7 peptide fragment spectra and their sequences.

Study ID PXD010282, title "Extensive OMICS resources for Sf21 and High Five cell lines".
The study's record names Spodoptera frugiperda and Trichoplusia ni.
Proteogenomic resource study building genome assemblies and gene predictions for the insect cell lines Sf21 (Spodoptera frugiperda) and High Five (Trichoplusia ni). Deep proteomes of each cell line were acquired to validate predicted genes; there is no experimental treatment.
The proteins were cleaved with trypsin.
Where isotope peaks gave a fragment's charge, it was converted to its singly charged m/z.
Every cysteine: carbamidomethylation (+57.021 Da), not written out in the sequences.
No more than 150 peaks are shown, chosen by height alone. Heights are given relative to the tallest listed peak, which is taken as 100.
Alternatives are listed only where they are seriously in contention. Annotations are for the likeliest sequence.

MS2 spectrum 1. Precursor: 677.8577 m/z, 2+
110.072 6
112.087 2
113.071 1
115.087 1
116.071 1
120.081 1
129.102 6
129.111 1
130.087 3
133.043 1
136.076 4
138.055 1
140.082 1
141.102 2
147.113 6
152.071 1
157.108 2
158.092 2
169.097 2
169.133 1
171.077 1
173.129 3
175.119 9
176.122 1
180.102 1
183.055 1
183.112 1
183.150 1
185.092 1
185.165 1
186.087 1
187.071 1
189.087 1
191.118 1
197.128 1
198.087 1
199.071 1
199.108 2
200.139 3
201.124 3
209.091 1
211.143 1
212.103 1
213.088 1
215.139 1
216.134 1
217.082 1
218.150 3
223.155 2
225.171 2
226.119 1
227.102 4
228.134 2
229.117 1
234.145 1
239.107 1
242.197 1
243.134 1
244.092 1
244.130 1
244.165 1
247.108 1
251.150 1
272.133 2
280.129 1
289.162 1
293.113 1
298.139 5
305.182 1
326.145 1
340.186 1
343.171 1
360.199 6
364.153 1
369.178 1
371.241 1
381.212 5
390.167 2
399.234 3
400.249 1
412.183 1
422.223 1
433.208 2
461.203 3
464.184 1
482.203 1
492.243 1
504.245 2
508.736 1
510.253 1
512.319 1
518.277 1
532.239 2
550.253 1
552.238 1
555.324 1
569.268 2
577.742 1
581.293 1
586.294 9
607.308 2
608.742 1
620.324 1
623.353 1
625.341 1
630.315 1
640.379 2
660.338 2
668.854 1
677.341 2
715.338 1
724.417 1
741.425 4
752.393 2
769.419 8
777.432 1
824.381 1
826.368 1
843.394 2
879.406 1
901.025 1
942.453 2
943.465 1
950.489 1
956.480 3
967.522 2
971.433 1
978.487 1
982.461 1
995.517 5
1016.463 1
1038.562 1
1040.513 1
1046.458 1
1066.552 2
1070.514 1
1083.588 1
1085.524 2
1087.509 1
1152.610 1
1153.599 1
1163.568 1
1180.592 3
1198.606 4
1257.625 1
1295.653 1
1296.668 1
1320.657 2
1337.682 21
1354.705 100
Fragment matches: {"112.087": "Imm-R-NH3", "129.111": "a1", "157.108": "y1-H2O", "158.092": "y1-NH3", "175.119": "y1", "176.122": "y1 13C", "242.197": "a2", "272.133": "y2-NH3", "280.129": "internal PEA-H2O", "289.162": "y2", "298.139": "internal PEA", "343.171": "y3-NH3", "360.199": "y3", "371.241": "a3", "399.234": "b3", "412.183": "internal PEAN", "512.319": "b4", "569.268": "y5-NH3", "586.294": "y5", "623.353": "b5-NH3", "640.379": "b5", "668.854": "precursor-H2O²⁺", "715.338": "y6", "741.425": "a6", "752.393": "b6-NH3", "769.419": "b6", "826.368": "y7-NH3", "843.394": "y7", "956.480": "y8", "967.522": "a8", "978.487": "b8-NH3", "995.517": "b8", "1038.562": "a9", "1066.552": "b9", "1085.524": "y9", "1163.568": "b10-NH3", "1180.592": "b10", "1198.606": "y10", "1354.705": "precursor"}
Hits:
  RIEIQEPEANR (confidence 99%)
Chemical formula: C56H95N19O20
Calculated mass: 1353.7001 Da
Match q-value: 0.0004
Order not shown by the fragments: P7-E8

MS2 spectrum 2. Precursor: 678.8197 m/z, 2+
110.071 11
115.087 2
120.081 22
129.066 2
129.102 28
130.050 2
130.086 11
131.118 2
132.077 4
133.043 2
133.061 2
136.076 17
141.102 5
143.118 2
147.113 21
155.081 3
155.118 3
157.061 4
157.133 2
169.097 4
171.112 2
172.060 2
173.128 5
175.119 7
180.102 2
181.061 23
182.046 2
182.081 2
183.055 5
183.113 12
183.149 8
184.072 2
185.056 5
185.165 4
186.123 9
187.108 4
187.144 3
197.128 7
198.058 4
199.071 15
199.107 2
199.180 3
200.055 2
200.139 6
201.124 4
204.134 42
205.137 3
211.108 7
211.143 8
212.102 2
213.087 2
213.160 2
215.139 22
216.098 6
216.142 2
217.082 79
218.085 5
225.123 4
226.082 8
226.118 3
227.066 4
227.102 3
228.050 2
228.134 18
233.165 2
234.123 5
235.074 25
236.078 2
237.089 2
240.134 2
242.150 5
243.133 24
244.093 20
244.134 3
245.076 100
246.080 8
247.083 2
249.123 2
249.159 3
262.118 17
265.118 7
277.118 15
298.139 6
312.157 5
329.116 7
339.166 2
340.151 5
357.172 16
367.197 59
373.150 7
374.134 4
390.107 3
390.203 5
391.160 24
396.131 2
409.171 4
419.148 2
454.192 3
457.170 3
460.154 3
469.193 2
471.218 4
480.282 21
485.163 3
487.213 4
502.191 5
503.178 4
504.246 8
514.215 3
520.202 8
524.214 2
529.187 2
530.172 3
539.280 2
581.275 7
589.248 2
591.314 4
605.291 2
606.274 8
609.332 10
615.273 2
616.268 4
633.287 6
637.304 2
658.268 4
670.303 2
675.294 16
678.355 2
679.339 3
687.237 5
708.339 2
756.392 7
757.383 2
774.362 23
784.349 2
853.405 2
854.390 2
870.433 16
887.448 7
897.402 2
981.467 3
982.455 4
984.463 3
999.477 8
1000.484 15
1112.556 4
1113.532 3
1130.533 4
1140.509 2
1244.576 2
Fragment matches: {"120.081": "Imm-F", "129.102": "y1-H2O", "130.086": "y1-NH3", "136.076": "Imm-Y", "147.113": "y1", "186.123": "y2-H2O", "187.108": "y2-NH3", "204.134": "y2", "205.137": "y2 13C", "215.139": "internal EL-CO", "216.098": "internal EN-CO", "216.142": "internal EL-CO 13C", "217.082": "a2", "218.085": "a2 13C", "225.123": "internal EL-H2O", "226.082": "internal EN-H2O", "227.066": "b2-H2O", "234.123": "internal NF-CO", "243.133": "internal EL", "244.093": "internal EN", "244.134": "internal EL 13C", "245.076": "b2", "246.080": "b2 13C", "247.083": "b2 13C2", "249.123": "internal FE-CO", "262.118": "internal NF", "277.118": "internal FE", "340.151": "b3-H2O", "367.197": "y3", "373.150": "internal ENF-H2O", "390.203": "internal FEI", "391.160": "internal ENF", "469.193": "b4-H2O", "480.282": "y4", "504.246": "internal LENF", "520.202": "internal ENFE", "591.314": "y5-H2O", "670.303": "precursor-NH3²⁺", "756.392": "y6", "853.405": "y7-NH3", "870.433": "y7", "981.467": "y8-H2O", "982.455": "y8-NH3", "999.477": "y8", "1112.556": "y9"}
Hits:
  DELENFEIYGK (confidence 99%)
Chemical formula: C61H89N13O22
Calculated mass: 1355.6245 Da
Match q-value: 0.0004
Source protein: SFRICE_003950 (LOC118266917, A0A2H1WK56)
Order not shown by the fragments: D1-E2, F6-E7

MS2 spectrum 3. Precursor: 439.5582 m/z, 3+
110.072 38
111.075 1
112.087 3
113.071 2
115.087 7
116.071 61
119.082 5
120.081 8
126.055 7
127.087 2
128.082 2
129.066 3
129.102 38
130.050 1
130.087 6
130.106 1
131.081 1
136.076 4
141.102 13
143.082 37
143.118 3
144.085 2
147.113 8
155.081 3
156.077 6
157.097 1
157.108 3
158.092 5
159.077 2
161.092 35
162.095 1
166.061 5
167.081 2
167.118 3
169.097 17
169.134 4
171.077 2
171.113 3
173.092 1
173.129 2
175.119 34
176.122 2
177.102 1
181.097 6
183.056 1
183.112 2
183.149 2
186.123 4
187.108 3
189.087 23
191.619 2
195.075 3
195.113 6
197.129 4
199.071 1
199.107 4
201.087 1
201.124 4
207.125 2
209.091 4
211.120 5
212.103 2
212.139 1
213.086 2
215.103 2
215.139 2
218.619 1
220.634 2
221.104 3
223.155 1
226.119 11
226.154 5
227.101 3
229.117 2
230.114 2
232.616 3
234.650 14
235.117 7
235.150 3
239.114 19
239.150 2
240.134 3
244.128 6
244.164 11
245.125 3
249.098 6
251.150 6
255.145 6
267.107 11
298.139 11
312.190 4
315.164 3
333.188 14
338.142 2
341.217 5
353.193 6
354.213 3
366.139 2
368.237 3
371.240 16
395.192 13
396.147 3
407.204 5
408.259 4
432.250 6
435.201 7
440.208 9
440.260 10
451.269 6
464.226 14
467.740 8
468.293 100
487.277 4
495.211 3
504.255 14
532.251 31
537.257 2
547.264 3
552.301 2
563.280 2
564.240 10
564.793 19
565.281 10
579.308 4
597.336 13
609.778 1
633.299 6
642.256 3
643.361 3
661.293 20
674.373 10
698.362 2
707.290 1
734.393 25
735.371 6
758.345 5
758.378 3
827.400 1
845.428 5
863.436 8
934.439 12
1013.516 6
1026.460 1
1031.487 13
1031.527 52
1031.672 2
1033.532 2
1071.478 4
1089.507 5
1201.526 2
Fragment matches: {"110.072": "Imm-H", "111.075": "Imm-H 13C", "112.087": "Imm-R-NH3", "157.108": "y1-H2O", "158.092": "y1-NH3", "161.092": "a2", "162.095": "a2 13C", "171.077": "b2-H2O", "175.119": "y1", "176.122": "y1 13C", "186.123": "y3²⁺", "189.087": "b2", "234.650": "y4²⁺", "235.150": "y4²⁺ 13C", "298.139": "internal PAE", "354.213": "y3-NH3", "371.240": "y3", "395.192": "internal PPAE", "435.201": "internal PAEH", "451.269": "y4-NH3", "467.740": "y8²⁺", "468.293": "y4", "532.251": "internal PPAEH", "564.240": "internal PAEHE", "564.793": "y10²⁺", "597.336": "y5", "661.293": "internal PPAEHE", "734.393": "y6", "845.428": "y7-H2O", "863.436": "y7", "1013.516": "y9-H2O", "1031.527": "y9"}
Hits:
  STPPAEHEPPVR (confidence 99%)
Chemical formula: C57H89N17O19
Calculated mass: 1315.6521 Da
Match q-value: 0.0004
Order not shown by the fragments: S1-T2, P10-V11

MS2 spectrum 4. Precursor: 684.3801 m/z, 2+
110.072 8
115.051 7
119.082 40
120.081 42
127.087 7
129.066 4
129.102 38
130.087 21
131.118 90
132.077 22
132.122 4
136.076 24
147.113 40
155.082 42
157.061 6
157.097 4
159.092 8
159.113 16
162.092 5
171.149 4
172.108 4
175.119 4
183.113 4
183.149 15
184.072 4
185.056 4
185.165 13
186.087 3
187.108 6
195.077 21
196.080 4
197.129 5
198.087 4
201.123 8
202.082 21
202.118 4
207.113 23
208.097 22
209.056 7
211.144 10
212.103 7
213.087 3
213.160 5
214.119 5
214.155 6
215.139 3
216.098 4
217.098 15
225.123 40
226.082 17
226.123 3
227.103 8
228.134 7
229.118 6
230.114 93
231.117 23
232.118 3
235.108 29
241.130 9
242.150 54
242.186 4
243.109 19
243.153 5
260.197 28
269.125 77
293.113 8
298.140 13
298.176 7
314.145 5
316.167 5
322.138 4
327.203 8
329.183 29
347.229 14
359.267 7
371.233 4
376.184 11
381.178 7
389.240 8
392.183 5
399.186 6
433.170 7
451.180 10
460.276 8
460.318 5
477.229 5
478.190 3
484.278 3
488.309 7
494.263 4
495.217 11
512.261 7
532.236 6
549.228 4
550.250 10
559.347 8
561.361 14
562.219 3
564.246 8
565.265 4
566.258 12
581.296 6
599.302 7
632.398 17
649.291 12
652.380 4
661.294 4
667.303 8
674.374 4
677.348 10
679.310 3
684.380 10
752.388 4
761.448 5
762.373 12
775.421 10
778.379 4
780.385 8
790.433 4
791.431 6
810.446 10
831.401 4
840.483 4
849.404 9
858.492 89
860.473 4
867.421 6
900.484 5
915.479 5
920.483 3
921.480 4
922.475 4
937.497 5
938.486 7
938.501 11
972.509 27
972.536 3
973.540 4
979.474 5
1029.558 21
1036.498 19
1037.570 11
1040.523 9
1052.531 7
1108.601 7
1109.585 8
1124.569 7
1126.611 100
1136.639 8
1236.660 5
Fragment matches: {"129.102": "y1-H2O", "130.087": "y1-NH3", "147.113": "y1", "214.155": "a2", "225.123": "b2-NH3", "242.150": "b2", "242.186": "y2-H2O", "243.153": "b2 13C", "260.197": "y2", "269.125": "internal PGN", "298.140": "internal PEA", "347.229": "y3", "399.186": "internal PEAT", "460.318": "y4", "495.217": "internal PGNPE", "561.361": "y5", "566.258": "internal PGNPEA", "599.302": "internal PEATLS", "632.398": "y6", "684.380": "precursor²⁺", "840.483": "y8-H2O", "858.492": "y8", "972.536": "y9", "973.540": "y9 13C", "1029.558": "y10", "1108.601": "y11-H2O", "1109.585": "y11-NH3", "1126.611": "y11", "1236.660": "y12-H2O"}
Hits:
  LQPGNPEATLSLK (confidence 99%)
Chemical formula: C60H102N16O20
Calculated mass: 1366.7456 Da
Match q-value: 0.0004
Order not shown by the fragments: L1-Q2, P6-E7

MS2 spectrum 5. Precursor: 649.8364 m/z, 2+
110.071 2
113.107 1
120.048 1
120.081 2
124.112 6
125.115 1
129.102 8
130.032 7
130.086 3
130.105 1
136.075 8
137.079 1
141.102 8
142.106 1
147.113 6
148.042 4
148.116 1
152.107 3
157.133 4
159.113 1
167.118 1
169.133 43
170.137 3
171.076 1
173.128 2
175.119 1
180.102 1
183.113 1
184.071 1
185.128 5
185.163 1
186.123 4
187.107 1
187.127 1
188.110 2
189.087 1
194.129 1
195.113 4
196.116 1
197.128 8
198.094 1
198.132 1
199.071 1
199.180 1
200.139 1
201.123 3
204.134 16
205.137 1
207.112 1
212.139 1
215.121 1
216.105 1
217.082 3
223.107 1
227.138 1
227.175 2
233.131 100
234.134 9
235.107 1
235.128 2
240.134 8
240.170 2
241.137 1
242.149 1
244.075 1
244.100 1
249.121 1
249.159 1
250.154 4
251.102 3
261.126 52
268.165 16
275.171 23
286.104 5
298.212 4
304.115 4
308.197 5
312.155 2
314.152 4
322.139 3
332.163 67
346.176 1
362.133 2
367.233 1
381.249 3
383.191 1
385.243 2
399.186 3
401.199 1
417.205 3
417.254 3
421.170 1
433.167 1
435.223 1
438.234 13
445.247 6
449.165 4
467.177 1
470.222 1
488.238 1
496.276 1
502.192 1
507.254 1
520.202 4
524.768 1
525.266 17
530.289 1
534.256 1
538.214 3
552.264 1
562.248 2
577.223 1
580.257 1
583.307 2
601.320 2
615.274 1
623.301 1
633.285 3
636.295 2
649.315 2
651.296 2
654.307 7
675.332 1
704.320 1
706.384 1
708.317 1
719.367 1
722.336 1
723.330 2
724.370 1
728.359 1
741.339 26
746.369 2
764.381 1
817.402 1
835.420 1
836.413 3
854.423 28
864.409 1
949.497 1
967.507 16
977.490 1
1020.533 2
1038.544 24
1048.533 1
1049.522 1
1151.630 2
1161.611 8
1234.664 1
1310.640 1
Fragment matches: {"120.048": "a1", "129.102": "y1-H2O", "130.086": "y1-NH3", "130.105": "y1-H2O 13C", "136.075": "Imm-Y", "137.079": "Imm-Y 13C", "147.113": "y1", "148.116": "y1 13C", "157.133": "internal IA-CO", "173.128": "internal LS-CO", "183.113": "internal LS-H2O", "185.128": "internal IA", "186.123": "y2-H2O", "187.107": "y2-NH3", "187.127": "y2-H2O 13C", "189.087": "internal SE-CO", "197.128": "b2-CH4SO", "198.132": "b2-CH4SO 13C", "199.071": "internal SE-H2O", "199.180": "internal IL-CO", "201.123": "internal LS", "204.134": "y2", "205.137": "y2 13C", "207.112": "internal YA-CO", "217.082": "internal SE", "223.107": "internal SY-CO", "227.175": "internal IL", "233.131": "a2", "234.134": "a2 13C", "235.107": "internal YA", "251.102": "internal SY", "261.126": "b2", "268.165": "b3-CH4SO", "275.171": "y3", "286.104": "internal SES-H2O", "298.212": "internal IAI", "304.115": "internal SES", "314.152": "b3-H2O", "322.139": "internal SYA", "332.163": "b3", "381.249": "b4-CH4SO", "385.243": "internal AILS", "417.254": "a4", "438.234": "y4", "445.247": "b4", "467.177": "internal SESY", "507.254": "y5-H2O", "525.266": "y5", "636.295": "y6-H2O", "654.307": "y6", "723.330": "y7-H2O", "741.339": "y7", "836.413": "y8-H2O", "854.423": "y8", "949.497": "y9-H2O", "967.507": "y9", "1020.533": "y10-H2O", "1038.544": "y10", "1151.630": "y11"}
Hits:
  M[+15.9949]IAILSESYAGK (confidence 99%)
Chemical formula: C57H95N13O19S
Calculated mass: 1297.6588 Da
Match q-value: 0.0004
Order not shown by the fragments: none

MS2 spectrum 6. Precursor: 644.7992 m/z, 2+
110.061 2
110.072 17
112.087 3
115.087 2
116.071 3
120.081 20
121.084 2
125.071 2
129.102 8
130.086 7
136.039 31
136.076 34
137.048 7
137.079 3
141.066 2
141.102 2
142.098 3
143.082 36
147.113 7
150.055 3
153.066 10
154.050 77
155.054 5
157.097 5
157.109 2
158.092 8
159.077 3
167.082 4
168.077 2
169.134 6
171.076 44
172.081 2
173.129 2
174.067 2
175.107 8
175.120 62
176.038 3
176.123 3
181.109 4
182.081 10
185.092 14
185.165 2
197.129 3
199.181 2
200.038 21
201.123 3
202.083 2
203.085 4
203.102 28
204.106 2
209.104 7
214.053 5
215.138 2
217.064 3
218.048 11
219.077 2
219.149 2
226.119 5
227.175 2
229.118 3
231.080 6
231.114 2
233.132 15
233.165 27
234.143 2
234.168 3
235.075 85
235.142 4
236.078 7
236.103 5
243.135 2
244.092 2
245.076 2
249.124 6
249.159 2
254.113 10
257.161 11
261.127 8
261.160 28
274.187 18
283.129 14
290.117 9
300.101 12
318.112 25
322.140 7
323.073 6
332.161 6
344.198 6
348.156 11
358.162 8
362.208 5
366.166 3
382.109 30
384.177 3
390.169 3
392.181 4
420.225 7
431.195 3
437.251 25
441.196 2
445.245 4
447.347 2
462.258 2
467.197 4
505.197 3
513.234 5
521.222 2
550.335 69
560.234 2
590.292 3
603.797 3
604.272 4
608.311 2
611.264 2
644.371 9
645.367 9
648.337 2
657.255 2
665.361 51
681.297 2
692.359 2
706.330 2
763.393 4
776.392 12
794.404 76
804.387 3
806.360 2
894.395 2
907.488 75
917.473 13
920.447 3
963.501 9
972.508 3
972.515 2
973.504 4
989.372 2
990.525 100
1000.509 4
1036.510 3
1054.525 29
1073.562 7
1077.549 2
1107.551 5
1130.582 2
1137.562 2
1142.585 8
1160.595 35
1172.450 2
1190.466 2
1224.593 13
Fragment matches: {"112.087": "Imm-R-NH3", "136.076": "Imm-Y", "137.079": "Imm-Y 13C", "157.109": "y1-H2O", "158.092": "y1-NH3", "171.076": "b2-CH4SO", "172.081": "b2-CH4SO 13C", "175.120": "y1", "176.123": "y1 13C", "201.123": "internal DL-CO", "215.138": "internal LE-CO", "217.064": "b2-H2O", "229.118": "internal DL", "233.132": "internal M[+15.9949]L-CO", "235.075": "b2", "236.078": "b2 13C", "243.135": "internal LE", "245.076": "internal ED", "257.161": "y2-NH3", "261.127": "internal M[+15.9949]L", "274.187": "y2", "318.112": "b3-CH4SO", "358.162": "internal LED", "382.109": "b3", "390.169": "internal M[+15.9949]LE", "392.181": "internal DLY", "420.225": "y3-NH3", "431.195": "b4-CH4SO", "437.251": "y3", "445.245": "y7-H2O²⁺", "505.197": "internal M[+15.9949]LED", "521.222": "internal EDLY", "550.335": "y4", "648.337": "y5-NH3", "665.361": "y5", "776.392": "y6-H2O", "794.404": "y6", "907.488": "y7", "990.525": "y8-CH4SO", "1036.510": "y8-H2O", "1054.525": "y8", "1137.562": "y9-CH4SO"}
Hits:
  SM[+15.9949]M[+15.9949]LEDLYVR (confidence 99%)
Chemical formula: C54H89N13O19S2
Calculated mass: 1287.5839 Da
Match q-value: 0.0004
Source protein: SFRICE_002781 (LOC118262911, A0A2H1WBC0)
Order not shown by the fragments: S1-M2

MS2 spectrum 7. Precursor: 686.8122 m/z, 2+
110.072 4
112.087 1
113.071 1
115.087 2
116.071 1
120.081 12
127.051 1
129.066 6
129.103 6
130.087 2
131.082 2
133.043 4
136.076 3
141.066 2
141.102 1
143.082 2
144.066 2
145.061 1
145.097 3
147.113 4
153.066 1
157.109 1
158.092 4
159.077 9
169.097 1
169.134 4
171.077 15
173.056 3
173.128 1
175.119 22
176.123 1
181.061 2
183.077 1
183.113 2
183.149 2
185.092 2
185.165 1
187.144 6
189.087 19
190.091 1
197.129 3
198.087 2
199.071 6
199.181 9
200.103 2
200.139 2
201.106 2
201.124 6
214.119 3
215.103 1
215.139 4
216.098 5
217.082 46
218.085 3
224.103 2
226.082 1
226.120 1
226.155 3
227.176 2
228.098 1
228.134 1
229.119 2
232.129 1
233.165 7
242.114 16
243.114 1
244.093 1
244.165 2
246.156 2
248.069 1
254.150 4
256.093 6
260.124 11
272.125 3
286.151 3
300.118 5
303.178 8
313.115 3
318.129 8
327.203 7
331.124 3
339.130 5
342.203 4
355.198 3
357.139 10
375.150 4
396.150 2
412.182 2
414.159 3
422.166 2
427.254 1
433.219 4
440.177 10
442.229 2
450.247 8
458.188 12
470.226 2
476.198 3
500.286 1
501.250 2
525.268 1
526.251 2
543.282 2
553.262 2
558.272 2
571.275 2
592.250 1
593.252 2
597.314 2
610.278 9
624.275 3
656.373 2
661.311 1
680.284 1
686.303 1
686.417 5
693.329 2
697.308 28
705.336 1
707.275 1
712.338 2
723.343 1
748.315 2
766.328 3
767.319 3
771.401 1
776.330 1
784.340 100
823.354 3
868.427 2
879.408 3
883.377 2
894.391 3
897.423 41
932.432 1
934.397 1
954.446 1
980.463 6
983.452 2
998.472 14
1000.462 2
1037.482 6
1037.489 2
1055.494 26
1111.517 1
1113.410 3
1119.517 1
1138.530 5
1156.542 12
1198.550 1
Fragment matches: {"112.087": "Imm-R-NH3", "120.081": "Imm-F", "129.066": "internal GA", "131.082": "internal TG-CO", "133.043": "Imm-C(cam)", "141.066": "internal TG-H2O", "157.109": "y1-H2O", "158.092": "y1-NH3", "159.077": "internal TG", "173.128": "internal IS-CO", "175.119": "y1", "176.123": "y1 13C", "183.113": "internal IS-H2O", "187.144": "internal TI-CO", "189.087": "a2", "190.091": "a2 13C", "197.129": "internal TI-H2O", "199.071": "b2-H2O", "201.124": "internal IS", "215.139": "internal TI", "217.082": "b2", "218.085": "b2 13C", "242.114": "internal TGT-H2O", "246.156": "y2", "248.069": "internal SC", "260.124": "internal TGT", "286.151": "y3-NH3", "300.118": "b3-H2O", "303.178": "y3", "318.129": "b3", "357.139": "b4-H2O", "375.150": "b4", "433.219": "y4-NH3", "450.247": "y4", "458.188": "b5-H2O", "476.198": "b5", "571.275": "b6-H2O", "593.252": "y5-NH3", "610.278": "y5", "680.284": "y6-NH3", "697.308": "y6", "766.328": "y7-H2O", "767.319": "y7-NH3", "784.340": "y7", "879.408": "y8-H2O", "897.423": "y8", "980.463": "y9-H2O", "998.472": "y9", "1037.482": "y10-H2O", "1055.494": "y10", "1138.530": "y11-H2O", "1156.542": "y11"}
Hits:
  TDTGTISSCFGAR (confidence 99%)
Chemical formula: C55H89N17O22S
Calculated mass: 1371.6089 Da
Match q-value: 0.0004
Order not shown by the fragments: T1-D2